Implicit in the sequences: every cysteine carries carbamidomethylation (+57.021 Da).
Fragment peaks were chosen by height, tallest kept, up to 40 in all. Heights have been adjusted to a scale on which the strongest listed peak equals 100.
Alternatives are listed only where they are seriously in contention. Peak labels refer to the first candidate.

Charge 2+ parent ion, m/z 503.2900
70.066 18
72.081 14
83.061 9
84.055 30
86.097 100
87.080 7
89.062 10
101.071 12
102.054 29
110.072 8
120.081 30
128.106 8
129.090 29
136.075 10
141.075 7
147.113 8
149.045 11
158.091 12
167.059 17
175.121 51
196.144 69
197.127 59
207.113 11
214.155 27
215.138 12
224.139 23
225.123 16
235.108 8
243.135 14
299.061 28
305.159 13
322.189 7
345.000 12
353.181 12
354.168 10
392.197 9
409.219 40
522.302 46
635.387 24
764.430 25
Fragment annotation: imm(L/I) = 86.097 | a1 = 101.071 | imm(E) = 102.054 | imm(F) = 120.081 | y1-NH3 = 158.091 | y1 = 175.121 | SF-CO internal = 207.113 | a2 = 214.155 | LE-CO internal = 215.138 | b2-H2O = 224.139 | b2-NH3 = 225.123 | SF internal = 235.108 | LE internal = 243.135 | y2-NH3 = 305.159 | y2 = 322.189 | b3-H2O = 353.181 | b3-NH3 = 354.168 | y3-NH3 = 392.197 | y3 = 409.219 | y4 = 522.302 | y5 = 635.387 | y6 = 764.430
Proposed peptide: QLEILSFR
Confidence: near certain, 99%
Modifications: none
Elemental formula: C46H76N12O13
Calculated monoisotopic mass: 1004.5655 Da
Share of listed intensity explained: 60%
Backbone bonds with an ion: 6 of 7
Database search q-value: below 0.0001
Species: Mus musculus
Order not fixed by the main ion series: Q1-L2

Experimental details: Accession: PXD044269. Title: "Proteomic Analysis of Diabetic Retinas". The sample under study is from Mus musculus. Conditions of this sample: strain: C57BL/6J; material: retina; extract: global proteome (no glycan enrichment). The protease used was trypsin. Acquisition was done on LTQ Orbitrap Velos.